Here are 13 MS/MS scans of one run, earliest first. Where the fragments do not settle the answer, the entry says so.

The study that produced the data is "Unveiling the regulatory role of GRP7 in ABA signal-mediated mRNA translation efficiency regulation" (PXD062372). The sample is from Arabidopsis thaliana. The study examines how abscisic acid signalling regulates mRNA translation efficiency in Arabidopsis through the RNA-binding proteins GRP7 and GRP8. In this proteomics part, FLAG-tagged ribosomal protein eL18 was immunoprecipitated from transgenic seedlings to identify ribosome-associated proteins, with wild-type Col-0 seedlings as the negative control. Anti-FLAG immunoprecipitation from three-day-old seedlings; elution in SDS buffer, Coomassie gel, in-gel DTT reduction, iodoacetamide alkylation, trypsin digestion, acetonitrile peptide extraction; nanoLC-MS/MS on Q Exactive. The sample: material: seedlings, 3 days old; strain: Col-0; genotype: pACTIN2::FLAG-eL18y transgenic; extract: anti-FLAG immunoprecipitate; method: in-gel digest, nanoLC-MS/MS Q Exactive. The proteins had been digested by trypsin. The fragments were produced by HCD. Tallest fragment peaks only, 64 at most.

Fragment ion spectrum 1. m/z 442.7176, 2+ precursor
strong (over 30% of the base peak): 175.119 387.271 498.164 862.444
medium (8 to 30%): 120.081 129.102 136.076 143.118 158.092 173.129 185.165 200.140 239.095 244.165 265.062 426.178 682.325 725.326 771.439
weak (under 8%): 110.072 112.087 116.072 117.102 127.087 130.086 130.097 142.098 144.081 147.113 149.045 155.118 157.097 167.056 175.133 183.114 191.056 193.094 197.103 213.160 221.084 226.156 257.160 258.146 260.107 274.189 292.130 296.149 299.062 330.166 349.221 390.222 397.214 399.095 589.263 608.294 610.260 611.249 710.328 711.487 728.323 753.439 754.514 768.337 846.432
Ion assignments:
112.087	imm. R-NH3
158.092	y1-NH3
175.119	y1
257.160	y2-NH3
260.107	b2
274.189	y2
387.271	y3
399.095	internal C(+57.02)TD(+21.98)
498.164	b4
608.294	y5-NH3
611.249	b5
768.337	y6-NH3
Candidates:
1) VC(+57.02)TDLVR with a sodium ion in place of a proton (+21.982 Da) (unlocalised), very likely

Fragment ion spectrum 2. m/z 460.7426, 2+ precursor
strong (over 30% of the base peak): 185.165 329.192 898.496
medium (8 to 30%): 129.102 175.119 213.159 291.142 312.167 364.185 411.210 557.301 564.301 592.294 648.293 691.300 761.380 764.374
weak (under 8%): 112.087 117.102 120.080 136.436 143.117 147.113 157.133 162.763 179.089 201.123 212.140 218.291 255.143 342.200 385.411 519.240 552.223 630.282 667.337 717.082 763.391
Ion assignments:
112.087	imm. R-NH3
175.119	y1
185.165	a2
213.159	b2
255.143	y2-NH3
312.167	y3-NH3
329.192	y3
364.185	b3
411.210	y7++
557.301	y5
564.301	a5
592.294	b5
691.300	y6-NH3
Candidates:
1) VIEVEGPR plus a sodium ion in place of a proton (+21.982 Da), site not determined, very likely

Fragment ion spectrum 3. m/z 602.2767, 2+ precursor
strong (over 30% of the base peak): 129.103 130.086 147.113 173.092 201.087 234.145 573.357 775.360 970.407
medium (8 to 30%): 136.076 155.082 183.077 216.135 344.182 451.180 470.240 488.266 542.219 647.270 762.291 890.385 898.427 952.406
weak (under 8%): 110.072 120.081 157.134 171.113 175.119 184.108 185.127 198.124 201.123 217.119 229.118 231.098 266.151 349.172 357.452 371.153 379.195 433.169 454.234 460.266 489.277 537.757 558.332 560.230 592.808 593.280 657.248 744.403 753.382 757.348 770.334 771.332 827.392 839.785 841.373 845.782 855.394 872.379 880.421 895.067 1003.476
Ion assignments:
129.103	y1-H2O
130.086	y1-NH3
136.076	imm. Y
147.113	y1
157.134	internal AI-CO
173.092	a2
183.077	b2-H2O
185.127	internal AI
201.087	b2
201.123	internal ID-CO
216.135	y2-H2O
217.119	y2-NH3
229.118	internal ID
234.145	y2
349.172	y3
433.169	b4-H2O
451.180	b4
537.757	y10++
593.280	parent-H2O++
753.382	y7
827.392	a8
855.394	b8
872.379	y8-H2O
890.385	y8
952.406	b9-H2O
970.407	b9
1003.476	y9
Candidates:
1) EAIDGAYIDSK with a sodium ion in place of a proton (+21.982 Da); the site is not settled, very likely
Organism: Arabidopsis thaliana

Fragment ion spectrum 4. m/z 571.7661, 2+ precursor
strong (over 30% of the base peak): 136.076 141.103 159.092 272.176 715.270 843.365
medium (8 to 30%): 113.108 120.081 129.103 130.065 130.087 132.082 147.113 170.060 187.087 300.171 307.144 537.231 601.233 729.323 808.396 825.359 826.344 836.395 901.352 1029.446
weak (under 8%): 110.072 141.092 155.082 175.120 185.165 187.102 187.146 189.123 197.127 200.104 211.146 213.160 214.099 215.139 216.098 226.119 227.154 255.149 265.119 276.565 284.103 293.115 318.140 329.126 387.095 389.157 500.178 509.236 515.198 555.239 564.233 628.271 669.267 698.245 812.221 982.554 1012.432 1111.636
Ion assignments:
129.103	y1-H2O
130.087	y1-NH3
147.113	y1
159.092	imm. W
272.176	a2
300.171	b2
307.144	y2
628.271	y5
729.323	y6
808.396	a7
825.359	y7-H2O
826.344	y7-NH3
836.395	b7
843.365	y7
1029.446	y8
Candidates:
1) LWNTLGEC(+57.02)K with a sodium ion in place of a proton (+21.982 Da); the site is not settled, very likely

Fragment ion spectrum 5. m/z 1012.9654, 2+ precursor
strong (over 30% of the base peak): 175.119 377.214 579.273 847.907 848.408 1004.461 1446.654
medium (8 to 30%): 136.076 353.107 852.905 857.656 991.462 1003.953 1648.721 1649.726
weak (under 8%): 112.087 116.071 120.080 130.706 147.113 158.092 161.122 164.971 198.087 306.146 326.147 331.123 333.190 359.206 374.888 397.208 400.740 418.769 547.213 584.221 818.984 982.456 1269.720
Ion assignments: no assignments
Candidates: no peptide assigned

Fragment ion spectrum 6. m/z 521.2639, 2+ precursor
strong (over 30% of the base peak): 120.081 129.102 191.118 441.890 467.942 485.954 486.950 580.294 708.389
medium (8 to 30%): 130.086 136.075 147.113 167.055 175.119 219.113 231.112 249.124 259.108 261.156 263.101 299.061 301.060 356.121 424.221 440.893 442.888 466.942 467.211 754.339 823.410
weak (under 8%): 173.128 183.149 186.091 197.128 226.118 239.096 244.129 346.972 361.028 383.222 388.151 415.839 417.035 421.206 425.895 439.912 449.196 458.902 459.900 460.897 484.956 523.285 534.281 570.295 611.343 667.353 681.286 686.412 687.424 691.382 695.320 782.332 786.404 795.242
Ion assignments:
120.081	imm. F
129.102	y1-H2O
130.086	y1-NH3
147.113	y1
191.118	a2
219.113	b2
611.343	y5
681.286	b6
708.389	y6
754.339	a7
782.332	b7
823.410	y7
Candidates:
1) AFDPVETIK plus a sodium ion in place of a proton (+21.982 Da), site not determined, very likely

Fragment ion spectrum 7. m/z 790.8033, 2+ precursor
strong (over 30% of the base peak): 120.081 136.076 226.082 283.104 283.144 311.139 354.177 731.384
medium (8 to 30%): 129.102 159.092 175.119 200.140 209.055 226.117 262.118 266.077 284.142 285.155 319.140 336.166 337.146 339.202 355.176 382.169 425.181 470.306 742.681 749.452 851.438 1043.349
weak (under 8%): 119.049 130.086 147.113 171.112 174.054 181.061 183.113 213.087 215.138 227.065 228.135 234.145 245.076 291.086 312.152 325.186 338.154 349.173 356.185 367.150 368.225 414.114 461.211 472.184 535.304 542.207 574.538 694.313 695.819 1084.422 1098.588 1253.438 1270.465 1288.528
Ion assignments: no assignments
Candidates: no confident match

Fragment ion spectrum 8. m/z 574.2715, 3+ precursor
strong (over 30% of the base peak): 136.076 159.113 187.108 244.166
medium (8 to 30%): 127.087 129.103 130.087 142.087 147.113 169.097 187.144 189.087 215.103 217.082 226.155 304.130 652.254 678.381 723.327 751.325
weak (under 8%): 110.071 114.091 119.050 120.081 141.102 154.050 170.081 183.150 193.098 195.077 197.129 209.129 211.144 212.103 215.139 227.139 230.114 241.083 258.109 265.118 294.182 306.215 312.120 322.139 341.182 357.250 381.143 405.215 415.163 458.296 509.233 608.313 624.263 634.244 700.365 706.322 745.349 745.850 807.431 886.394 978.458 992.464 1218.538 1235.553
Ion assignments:
129.103	y1-H2O
130.087	y1-NH3
136.076	imm. Y
147.113	y1
183.150	internal LP-CO
187.108	a2
187.144	internal TL-CO
197.129	internal TL-H2O
211.144	internal LP
215.103	b2
215.139	internal TL
226.155	y2-H2O
227.139	y2-NH3
244.166	y2
265.118	internal YT
304.130	internal GYT-H2O
322.139	internal GYT
357.250	y3
458.296	y4
624.263	a6
634.244	b6-H2O
652.254	b6
678.381	y6
723.327	a7
745.349	y13-NH3++
745.850	y13-NH3++ isotope
751.325	b7
807.431	y7
Candidates:
1) DVQEASVYEGYTLPK plus a sodium ion in place of a proton (+21.982 Da), site not determined, very likely

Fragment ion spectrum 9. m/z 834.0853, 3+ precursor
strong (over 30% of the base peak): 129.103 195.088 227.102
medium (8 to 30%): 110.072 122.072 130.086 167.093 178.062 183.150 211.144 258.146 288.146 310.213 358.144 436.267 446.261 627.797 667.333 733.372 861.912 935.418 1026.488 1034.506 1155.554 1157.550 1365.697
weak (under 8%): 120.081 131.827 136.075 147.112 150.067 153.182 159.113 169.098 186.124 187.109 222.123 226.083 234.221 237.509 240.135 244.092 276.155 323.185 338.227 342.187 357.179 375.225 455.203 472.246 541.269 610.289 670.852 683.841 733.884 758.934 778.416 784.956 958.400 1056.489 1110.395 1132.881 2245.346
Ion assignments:
110.072	imm. H
129.103	y1-H2O
130.086	y1-NH3
147.112	y1
159.113	internal VS-CO
167.093	a2
169.098	internal VS-H2O
183.150	internal PL-CO
187.109	internal VS
195.088	b2
211.144	internal PL
226.083	internal EN-H2O
244.092	internal EN
258.146	y2-H2O
276.155	y2
310.213	internal PLV
323.185	b3
342.187	internal MPL
357.179	internal IEN
375.225	y3
436.267	b4
446.261	y4
627.797	b11++
733.372	y7
733.884	b13++
778.416	b7
861.912	y16++
935.418	y9
1026.488	b9
1034.506	y10
1157.550	b10
Candidates:
1) GHKIENVPEMPLVVSDSAEAVEK with a sodium ion in place of a proton (+21.982 Da) (unlocalised), very likely

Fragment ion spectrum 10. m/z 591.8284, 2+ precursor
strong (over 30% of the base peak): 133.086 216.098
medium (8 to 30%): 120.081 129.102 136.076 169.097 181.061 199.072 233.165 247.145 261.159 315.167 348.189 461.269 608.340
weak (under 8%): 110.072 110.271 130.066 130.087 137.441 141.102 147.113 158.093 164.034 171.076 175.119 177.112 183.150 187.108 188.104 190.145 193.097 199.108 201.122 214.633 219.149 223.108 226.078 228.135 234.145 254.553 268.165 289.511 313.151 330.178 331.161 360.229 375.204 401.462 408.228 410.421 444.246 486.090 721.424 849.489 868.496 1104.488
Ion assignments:
120.081	imm. F
129.102	y1-H2O
130.087	y1-NH3
147.113	y1
188.104	a2
199.072	b2-NH3
216.098	b2
219.149	internal VF-CO
228.135	internal QV
233.165	internal FL-CO
234.145	y2
247.145	internal VF
261.159	internal FL
315.167	b3
330.178	y3-H2O
331.161	y3-NH3
348.189	y3
360.229	internal VFL
375.204	internal QVF
408.228	internal FLF
444.246	y4-NH3
461.269	y4
608.340	y5
721.424	y6
868.496	y7
Candidates:
1) SQVFLFLNSK, near certain
Modified residues: none | Precursor error: -1.9 ppm | Backbone bonds with an ion: 8 of 9

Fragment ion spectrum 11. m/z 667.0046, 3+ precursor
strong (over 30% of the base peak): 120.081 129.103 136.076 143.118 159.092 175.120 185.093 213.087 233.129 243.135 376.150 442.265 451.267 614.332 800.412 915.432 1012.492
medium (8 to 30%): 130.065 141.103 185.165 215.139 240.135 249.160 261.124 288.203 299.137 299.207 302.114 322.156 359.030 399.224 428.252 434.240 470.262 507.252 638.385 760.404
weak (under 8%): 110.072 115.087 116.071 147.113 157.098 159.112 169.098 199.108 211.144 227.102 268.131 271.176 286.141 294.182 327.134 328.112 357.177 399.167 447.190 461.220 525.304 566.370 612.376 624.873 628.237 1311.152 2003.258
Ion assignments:
136.076	imm. Y
141.103	b2-H2O++
143.118	a1
159.092	imm. W
169.098	internal AP
175.120	y1
185.093	internal DP-CO
213.087	internal DP
215.139	internal EL-CO
233.129	internal PY-CO
243.135	internal EL
261.124	internal PY
288.203	y2
299.137	internal YY-CO
299.207	b2
302.114	internal DW
327.134	internal YY
328.112	internal DPD
376.150	internal PYD
399.167	internal PDW
428.252	b3
434.240	y3-NH3
442.265	internal KELA
447.190	internal APYD
451.267	y3
612.376	b5
614.332	y4
800.412	y5
915.432	y6
1012.492	y7
Candidates:
1) (+57.02)-LKELAPYDPDWYYIR, likely
2) LK(+57.02)ELAPYDPDWYYIR, long shot
These differ only in where the modification sits.

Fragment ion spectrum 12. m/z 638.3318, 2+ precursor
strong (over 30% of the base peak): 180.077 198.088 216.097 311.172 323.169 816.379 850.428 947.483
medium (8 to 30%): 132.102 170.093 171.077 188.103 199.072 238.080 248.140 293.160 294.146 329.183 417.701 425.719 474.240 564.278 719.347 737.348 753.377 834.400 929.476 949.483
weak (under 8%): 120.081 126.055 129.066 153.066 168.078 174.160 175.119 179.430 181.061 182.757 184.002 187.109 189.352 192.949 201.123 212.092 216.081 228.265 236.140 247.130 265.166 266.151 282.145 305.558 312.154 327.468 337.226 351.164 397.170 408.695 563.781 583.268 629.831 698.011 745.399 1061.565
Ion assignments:
132.102	y1
187.109	internal SV
188.103	a2
198.088	b2-H2O
199.072	b2-NH3
201.123	internal SL
216.097	b2
311.172	b3-H2O
312.154	b3-NH3
329.183	b3
397.170	y3
583.268	y5
753.377	y7
850.428	y8
929.476	y9-H2O
947.483	y9
Candidates:
1) QSLPPGLSVQDL with a sodium ion in place of a proton (+21.982 Da); the site is not settled, very likely

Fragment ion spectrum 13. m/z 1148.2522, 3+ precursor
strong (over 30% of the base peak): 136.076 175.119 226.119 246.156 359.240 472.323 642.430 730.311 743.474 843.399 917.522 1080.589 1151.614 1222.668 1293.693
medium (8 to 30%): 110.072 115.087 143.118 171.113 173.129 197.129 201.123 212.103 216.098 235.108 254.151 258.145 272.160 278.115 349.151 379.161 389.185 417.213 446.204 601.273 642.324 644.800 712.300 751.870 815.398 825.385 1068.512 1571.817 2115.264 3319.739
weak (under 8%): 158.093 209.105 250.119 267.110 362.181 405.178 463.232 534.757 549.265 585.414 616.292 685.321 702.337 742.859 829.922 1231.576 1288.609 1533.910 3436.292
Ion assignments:
110.072	imm. H
136.076	imm. Y
143.118	internal GL-CO
158.093	y1-NH3
171.113	internal GL
173.129	internal TV-CO
175.119	y1
201.123	internal TV
209.105	internal AH
212.103	b3-H2O
216.098	internal TN
226.119	internal PQ
235.108	internal AY
246.156	y2
250.119	internal NY-CO
254.151	internal GLT-H2O
258.145	internal TVG
267.110	internal HE
272.160	internal GLT
278.115	internal NY
349.151	internal QYG
359.240	y3
379.161	internal TNY
389.185	internal PQY
446.204	b5-H2O
472.323	y4
534.757	b10++
585.414	y5
601.273	b6
616.292	b11++
642.430	y6
644.800	b12++
712.300	b7-H2O
730.311	b7
742.859	b14-H2O++
743.474	y7
751.870	b14++
825.385	b8-H2O
829.922	b16++
843.399	b8
917.522	y8
1068.512	b10
1080.589	y9
1151.614	y10
1222.668	y11
1231.576	b11
1288.609	b12
1293.693	y12
Candidates:
1) ASAYAHELPQYGLTVGLTNYAAAYC(+71.04)TGLLLAR, very likely
Modified residues: propionamide on C25 | Precursor error: -1.3 ppm | Backbone bonds with an ion: 20 of 31